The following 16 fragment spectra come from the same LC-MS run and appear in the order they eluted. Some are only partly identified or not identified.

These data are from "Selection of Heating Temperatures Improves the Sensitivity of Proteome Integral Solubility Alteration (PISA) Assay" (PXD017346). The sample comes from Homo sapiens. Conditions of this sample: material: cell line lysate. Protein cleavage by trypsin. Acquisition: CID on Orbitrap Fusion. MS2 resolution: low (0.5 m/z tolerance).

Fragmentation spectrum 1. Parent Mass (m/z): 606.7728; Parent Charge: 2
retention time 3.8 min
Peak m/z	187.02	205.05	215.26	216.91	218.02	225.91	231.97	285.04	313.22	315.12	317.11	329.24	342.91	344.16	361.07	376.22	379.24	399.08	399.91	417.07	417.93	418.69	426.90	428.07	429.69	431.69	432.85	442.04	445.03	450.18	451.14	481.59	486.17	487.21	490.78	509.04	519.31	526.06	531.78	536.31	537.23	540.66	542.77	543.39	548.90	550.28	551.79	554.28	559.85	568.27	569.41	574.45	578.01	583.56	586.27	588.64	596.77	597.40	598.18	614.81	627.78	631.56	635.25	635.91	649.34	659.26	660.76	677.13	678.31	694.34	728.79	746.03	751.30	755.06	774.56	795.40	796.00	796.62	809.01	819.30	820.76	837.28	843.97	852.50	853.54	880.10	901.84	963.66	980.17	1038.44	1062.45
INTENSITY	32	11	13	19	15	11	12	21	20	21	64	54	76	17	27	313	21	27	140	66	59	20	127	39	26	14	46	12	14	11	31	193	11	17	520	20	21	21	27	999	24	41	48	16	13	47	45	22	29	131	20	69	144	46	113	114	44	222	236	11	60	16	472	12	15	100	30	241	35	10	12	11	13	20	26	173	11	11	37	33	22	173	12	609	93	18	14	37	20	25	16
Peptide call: not identified

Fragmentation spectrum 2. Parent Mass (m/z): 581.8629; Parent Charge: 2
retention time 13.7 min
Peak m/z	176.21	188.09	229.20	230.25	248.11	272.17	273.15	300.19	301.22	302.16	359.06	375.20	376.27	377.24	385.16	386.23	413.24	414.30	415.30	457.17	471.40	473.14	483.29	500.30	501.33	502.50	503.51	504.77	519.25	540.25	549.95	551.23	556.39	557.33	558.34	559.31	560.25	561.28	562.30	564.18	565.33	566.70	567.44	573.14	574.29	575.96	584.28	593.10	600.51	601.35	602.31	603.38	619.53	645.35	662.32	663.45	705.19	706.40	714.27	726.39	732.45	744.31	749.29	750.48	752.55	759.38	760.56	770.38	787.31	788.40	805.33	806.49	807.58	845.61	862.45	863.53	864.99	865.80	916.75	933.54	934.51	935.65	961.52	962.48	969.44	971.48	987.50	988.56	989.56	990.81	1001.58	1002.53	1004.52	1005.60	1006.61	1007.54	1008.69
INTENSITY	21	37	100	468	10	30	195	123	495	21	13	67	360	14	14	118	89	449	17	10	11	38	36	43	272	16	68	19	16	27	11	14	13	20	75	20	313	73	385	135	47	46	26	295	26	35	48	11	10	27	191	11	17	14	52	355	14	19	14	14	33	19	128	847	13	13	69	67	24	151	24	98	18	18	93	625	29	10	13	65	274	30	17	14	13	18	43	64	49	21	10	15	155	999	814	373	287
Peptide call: not identified

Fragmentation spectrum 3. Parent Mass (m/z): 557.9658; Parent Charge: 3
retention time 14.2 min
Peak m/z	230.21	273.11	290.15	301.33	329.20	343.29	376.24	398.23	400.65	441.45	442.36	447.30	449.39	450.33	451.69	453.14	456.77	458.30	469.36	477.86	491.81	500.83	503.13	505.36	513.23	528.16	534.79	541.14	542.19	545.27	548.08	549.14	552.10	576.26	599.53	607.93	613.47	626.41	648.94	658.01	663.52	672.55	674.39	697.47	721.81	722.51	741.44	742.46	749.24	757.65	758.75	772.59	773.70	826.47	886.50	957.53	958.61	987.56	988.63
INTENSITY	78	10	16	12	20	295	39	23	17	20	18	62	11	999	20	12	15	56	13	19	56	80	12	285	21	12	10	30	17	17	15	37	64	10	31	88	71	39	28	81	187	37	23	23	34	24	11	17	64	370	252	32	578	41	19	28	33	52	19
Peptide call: unassigned

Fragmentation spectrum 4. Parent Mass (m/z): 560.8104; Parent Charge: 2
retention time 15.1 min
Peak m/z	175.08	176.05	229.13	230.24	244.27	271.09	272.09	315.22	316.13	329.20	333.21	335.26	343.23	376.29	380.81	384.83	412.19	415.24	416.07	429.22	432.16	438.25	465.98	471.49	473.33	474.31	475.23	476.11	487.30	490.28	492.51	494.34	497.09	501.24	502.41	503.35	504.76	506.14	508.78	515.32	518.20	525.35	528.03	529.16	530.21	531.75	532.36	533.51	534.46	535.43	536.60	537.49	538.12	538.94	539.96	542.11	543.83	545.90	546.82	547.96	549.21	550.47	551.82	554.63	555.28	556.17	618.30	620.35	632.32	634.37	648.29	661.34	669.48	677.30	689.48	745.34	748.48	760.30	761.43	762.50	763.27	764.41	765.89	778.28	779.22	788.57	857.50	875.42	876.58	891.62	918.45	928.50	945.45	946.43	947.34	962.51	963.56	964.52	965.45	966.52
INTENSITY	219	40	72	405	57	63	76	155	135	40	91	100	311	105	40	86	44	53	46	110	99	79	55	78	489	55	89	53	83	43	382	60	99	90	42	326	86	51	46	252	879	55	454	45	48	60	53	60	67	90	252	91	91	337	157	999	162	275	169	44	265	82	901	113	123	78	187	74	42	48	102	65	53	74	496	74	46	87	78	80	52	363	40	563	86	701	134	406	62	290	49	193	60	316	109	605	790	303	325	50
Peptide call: (tmt)-LC(cam)WVSAR
Reliability: 0.95
Not ruled out: none
Mods: a TMT 6/10/11-plex tag on the N-terminus and carbamidomethylation on C2
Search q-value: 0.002
Residues the ladder does not order: none
Fragment matches: 175.08 -> y1 +R; 333.21 -> y3 +SA; 432.16 -> y4 +V; 618.30 -> y5 +W; 778.28 -> y6 +C(cam); 343.23 -> b1 +(tmt)-L; 503.35 -> b2 +C(cam); 689.48 -> b3 +W; 788.57 -> b4 +V; 875.42 -> b5 +S; 946.43 -> b6 +A; 229.13 -> y2-NH3; 415.24 -> y4-NH3; 857.50 -> b5-H2O; 928.50 -> b6-H2O; 315.22 -> a1; 475.23 -> a2; 661.34 -> a3; 551.82 -> parent-H2O²⁺; 779.22 -> y6 13C; 876.58 -> b5 13C; 947.34 -> b6 13C

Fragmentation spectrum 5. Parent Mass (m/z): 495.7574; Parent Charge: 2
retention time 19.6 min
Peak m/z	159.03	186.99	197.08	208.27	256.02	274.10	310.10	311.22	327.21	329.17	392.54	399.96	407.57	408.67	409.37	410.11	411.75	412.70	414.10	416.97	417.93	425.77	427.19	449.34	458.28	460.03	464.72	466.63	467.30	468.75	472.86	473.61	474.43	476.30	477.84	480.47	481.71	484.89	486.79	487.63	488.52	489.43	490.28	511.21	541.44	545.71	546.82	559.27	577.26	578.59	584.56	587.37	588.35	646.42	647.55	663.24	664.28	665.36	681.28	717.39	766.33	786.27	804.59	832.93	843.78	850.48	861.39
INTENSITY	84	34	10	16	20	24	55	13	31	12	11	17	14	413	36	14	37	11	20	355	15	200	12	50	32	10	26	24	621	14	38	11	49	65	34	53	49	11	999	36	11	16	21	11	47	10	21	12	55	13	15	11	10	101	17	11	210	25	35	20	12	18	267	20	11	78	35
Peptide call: none found

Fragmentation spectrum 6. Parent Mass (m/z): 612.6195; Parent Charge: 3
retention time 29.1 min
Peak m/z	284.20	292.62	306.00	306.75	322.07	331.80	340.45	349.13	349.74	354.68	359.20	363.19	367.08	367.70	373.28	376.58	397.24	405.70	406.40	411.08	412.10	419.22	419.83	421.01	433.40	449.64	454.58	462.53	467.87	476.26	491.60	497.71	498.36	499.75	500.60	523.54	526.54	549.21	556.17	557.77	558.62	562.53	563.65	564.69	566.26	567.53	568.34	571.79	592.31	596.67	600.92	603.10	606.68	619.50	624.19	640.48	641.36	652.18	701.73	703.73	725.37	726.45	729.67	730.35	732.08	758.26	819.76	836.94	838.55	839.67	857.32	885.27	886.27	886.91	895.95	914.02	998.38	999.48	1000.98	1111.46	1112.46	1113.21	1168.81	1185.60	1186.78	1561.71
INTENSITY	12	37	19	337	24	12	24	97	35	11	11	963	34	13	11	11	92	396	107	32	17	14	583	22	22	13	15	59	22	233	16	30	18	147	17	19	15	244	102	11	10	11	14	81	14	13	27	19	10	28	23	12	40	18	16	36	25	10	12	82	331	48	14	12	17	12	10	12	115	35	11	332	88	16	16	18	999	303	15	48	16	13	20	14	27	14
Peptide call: not identified

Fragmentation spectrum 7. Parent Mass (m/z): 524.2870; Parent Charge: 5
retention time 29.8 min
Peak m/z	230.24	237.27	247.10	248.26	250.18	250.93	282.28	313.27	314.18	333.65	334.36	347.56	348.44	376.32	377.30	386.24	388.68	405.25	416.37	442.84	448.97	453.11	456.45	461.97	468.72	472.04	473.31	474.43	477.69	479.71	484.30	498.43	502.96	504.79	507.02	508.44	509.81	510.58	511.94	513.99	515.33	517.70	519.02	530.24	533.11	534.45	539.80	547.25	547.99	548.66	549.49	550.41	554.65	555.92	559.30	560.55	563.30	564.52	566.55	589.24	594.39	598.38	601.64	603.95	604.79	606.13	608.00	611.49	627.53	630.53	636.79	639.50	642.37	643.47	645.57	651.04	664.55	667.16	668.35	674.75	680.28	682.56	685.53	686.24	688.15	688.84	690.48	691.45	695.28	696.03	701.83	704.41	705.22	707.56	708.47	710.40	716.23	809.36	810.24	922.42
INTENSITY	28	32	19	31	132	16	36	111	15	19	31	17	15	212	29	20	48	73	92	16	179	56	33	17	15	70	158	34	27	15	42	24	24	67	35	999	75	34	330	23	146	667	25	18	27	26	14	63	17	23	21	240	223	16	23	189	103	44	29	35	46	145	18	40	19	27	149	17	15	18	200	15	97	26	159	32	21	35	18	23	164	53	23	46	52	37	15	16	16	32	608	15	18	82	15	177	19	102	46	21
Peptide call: no confident match

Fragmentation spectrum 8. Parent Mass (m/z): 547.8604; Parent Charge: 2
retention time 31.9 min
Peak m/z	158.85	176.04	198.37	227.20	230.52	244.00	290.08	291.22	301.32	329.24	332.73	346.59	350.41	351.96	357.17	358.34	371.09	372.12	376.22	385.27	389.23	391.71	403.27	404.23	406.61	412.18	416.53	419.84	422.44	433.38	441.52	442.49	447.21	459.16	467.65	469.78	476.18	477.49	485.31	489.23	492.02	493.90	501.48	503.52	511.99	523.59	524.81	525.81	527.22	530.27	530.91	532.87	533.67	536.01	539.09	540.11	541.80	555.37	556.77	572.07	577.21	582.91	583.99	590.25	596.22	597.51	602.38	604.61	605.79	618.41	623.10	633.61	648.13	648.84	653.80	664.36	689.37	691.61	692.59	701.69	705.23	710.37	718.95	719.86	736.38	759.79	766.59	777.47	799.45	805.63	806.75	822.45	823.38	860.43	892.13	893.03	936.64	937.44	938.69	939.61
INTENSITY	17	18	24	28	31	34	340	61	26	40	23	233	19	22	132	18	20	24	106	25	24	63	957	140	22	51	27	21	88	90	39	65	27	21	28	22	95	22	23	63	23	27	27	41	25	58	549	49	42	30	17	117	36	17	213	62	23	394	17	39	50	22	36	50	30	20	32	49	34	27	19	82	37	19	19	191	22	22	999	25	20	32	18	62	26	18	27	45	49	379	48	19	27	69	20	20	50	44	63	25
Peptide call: unknown

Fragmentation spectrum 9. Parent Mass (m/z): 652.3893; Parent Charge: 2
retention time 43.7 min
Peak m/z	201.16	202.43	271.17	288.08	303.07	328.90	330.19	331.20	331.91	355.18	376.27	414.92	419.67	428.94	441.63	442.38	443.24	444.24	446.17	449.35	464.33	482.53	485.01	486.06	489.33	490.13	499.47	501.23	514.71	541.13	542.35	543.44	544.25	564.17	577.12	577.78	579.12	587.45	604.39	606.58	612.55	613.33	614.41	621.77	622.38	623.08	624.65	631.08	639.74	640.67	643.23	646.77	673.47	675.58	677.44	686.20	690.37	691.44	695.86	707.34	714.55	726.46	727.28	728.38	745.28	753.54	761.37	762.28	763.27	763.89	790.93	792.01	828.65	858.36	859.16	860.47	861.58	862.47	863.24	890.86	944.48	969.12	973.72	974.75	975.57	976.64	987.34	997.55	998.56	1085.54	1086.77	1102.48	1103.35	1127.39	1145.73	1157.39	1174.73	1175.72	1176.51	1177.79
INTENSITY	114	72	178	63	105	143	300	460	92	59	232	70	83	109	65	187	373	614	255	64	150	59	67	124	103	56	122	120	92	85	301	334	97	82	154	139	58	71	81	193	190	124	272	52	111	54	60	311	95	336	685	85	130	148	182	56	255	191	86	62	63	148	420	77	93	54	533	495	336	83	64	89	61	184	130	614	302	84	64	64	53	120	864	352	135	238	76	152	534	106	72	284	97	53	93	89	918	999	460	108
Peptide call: (tmt)-SPYSPVLRR
Reliability: 0.35
Not ruled out: another sequence or form (confidence 0.65)
Fragment matches: 331.20 -> y2 +RR; 444.24 -> y3 +L; 543.44 -> y4 +V; 640.67 -> y5 +P; 727.28 -> y6 +S; 577.12 -> b3 +(tmt)-SPY; 761.37 -> b5 +SP; 860.47 -> b6 +V; 973.72 -> b7 +L; 643.23 -> parent-H2O²⁺; 544.25 -> y4 13C; 728.38 -> y6 13C; 861.58 -> b6 13C; 974.75 -> b7 13C

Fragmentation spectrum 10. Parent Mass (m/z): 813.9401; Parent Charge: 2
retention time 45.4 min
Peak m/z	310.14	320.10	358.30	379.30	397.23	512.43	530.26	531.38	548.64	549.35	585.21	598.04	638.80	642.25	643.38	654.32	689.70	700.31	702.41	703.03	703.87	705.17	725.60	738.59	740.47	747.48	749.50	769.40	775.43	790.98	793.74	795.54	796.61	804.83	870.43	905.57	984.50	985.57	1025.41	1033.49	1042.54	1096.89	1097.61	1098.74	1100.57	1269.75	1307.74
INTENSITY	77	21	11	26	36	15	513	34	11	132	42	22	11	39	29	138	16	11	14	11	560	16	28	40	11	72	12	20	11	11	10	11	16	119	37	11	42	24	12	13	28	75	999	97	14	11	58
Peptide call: no peptide assigned

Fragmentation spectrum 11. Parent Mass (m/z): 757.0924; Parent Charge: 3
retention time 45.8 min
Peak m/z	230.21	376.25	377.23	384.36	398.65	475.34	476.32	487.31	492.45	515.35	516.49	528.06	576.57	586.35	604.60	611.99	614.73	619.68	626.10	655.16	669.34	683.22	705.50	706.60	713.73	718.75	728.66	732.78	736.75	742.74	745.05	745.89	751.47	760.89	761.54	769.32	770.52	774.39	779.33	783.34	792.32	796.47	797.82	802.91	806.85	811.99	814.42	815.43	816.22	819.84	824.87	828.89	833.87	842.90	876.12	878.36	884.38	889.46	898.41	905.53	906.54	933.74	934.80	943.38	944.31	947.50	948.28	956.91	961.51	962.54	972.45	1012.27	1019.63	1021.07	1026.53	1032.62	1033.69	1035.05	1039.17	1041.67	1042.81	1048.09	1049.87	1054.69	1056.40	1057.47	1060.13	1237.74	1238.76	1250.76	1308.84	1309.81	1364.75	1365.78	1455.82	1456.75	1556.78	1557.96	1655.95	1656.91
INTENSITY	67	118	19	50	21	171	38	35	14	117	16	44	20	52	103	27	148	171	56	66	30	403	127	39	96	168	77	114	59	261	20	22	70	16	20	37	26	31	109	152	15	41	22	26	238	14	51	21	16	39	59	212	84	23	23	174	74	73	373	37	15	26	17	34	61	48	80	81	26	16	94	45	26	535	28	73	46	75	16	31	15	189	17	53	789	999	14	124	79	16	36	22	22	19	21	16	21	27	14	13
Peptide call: not identified

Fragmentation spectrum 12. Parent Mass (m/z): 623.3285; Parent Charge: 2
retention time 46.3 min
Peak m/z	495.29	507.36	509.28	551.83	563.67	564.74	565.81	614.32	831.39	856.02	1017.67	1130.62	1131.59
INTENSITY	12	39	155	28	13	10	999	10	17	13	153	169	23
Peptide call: (tmt)-C(cam)LNVDWIP
Reliability: 0.95
Not ruled out: none
Mods: a TMT 6/10/11-plex tag on the N-terminus and carbamidomethylation on C1
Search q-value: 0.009
Residues the ladder does not order: C1-D5
Fragment matches: 831.39 -> b5; 1017.67 -> b6 +W; 1130.62 -> b7 +I; 1131.59 -> b7 13C

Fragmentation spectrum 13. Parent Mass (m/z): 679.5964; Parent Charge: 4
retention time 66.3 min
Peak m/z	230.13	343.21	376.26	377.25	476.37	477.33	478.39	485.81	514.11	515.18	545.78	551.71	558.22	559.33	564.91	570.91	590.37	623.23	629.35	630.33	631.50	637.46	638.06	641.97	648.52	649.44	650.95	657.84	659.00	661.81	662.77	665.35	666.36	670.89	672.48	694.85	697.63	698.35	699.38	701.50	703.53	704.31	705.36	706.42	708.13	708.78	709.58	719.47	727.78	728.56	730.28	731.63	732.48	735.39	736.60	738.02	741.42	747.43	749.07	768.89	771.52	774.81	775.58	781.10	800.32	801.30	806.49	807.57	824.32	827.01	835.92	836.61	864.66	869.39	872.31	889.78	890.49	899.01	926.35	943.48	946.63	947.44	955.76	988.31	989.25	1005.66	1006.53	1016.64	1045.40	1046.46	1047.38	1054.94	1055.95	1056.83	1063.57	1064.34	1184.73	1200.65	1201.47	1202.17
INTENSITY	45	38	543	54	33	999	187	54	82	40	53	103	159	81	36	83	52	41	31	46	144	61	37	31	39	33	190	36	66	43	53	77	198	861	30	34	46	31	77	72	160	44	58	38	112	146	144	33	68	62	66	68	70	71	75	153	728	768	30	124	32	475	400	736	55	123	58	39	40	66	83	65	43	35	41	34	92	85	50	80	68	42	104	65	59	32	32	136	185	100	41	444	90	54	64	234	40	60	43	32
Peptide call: no confident match

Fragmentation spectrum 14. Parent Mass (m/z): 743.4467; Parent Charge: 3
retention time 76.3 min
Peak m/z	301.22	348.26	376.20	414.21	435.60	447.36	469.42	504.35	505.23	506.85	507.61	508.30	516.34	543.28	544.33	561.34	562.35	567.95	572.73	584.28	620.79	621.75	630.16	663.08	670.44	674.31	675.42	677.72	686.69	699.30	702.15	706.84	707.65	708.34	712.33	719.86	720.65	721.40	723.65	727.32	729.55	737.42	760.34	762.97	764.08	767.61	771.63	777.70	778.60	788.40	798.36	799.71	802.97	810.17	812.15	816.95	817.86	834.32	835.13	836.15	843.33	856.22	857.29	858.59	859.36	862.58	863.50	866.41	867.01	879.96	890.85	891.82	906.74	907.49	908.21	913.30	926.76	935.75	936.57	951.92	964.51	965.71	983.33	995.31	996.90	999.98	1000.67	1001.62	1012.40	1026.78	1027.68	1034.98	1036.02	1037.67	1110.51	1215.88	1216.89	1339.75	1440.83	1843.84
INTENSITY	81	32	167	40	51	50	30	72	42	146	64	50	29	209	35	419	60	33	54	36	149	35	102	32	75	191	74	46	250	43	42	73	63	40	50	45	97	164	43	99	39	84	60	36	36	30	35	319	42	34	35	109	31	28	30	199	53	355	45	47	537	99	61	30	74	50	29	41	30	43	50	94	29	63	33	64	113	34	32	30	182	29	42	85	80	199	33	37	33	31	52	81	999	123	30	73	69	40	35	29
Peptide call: none found

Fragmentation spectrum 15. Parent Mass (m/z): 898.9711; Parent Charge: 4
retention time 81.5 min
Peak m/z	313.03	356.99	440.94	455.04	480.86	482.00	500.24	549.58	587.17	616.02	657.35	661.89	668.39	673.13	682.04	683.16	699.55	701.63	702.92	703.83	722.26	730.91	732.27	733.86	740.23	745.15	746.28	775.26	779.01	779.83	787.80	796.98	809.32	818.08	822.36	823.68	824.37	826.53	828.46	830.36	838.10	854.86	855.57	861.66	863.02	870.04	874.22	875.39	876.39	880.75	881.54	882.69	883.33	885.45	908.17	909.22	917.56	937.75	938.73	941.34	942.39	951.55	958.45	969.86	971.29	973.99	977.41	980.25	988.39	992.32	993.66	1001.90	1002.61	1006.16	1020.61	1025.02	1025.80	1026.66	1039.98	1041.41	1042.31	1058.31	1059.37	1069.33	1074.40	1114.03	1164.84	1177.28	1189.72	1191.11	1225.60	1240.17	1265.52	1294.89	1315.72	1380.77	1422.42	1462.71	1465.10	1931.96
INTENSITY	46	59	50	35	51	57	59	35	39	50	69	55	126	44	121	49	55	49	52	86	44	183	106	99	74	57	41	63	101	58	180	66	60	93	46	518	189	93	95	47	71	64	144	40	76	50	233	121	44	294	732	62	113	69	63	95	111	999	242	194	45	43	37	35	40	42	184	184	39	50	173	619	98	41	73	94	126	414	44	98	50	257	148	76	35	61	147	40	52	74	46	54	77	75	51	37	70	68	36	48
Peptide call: no reliable match

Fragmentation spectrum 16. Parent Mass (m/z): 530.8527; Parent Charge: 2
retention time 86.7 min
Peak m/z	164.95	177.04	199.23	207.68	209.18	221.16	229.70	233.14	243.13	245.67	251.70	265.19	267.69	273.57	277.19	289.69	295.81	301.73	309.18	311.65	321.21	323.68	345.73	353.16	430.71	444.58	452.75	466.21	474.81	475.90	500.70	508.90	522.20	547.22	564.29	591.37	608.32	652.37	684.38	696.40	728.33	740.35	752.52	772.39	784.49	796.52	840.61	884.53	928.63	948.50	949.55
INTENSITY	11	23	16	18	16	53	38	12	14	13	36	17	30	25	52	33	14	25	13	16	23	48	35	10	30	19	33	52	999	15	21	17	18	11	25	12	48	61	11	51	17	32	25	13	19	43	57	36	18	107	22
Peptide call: unassigned